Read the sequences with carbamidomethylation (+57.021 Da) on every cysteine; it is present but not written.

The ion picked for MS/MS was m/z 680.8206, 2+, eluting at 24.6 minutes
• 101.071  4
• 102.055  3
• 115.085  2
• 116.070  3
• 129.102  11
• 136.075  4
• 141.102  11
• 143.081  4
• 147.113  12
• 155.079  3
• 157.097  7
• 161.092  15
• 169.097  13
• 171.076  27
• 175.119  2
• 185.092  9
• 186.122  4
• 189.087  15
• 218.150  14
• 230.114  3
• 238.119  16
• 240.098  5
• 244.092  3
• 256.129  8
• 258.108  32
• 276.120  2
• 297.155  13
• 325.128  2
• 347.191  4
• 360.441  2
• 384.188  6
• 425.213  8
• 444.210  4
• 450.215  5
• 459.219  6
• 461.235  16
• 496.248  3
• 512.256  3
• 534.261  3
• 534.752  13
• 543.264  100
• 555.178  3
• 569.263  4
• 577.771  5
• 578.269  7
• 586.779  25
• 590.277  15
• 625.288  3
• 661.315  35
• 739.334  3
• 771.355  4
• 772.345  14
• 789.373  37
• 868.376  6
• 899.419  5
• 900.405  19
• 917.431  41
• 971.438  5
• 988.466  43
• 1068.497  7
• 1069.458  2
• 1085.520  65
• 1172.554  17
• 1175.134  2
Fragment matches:
147.113 → y1
218.150 → y2
347.191 → y3
461.235 → y4
590.277 → y5
661.315 → y6
789.373 → y7
917.431 → y8
459.219 → y8^2
988.466 → y9
1085.520 → y10
543.264 → y10^2
1172.554 → y11
586.779 → y11^2
189.087 → b2
276.120 → b3
444.210 → b5
771.355 → b8
900.405 → b9
129.102 → y1-18
772.345 → y7-17
899.419 → y8-18
450.215 → y8-18^2
971.438 → y9-17
1068.497 → y10-17
534.261 → y10-18^2
534.752 → y10-17^2
577.771 → y11-18^2
578.269 → y11-17^2
171.076 → b2-18
258.108 → b3-18
161.092 → a2
141.102 → PA-28 internal
157.097 → SP-28 internal
169.097 → PA internal
185.092 → SP internal
238.119 → SPA-18 internal
244.092 → EN internal
256.129 → SPA internal
297.155 → PAQ internal
384.188 → SPAQ internal
425.213 → PAQQ internal
496.248 → PAQQA internal
101.071 → imm Q
102.055 → imm E
Candidate sequences:
- TSSPAQQAENEAK: 99%
Modifications: none | Formula: C54H89N17O24 | Theoretical neutral mass: 1359.6266 Da | Intensity explained: 92% | Cleavages seen: 11 of 12 | Protein match: NSFL1 cofactor p47 (NSFL1C, Q9UNZ2) | Order taken from the database: T1-S2

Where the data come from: organism=Homo sapiens. How were the ions fragmented? By HCD.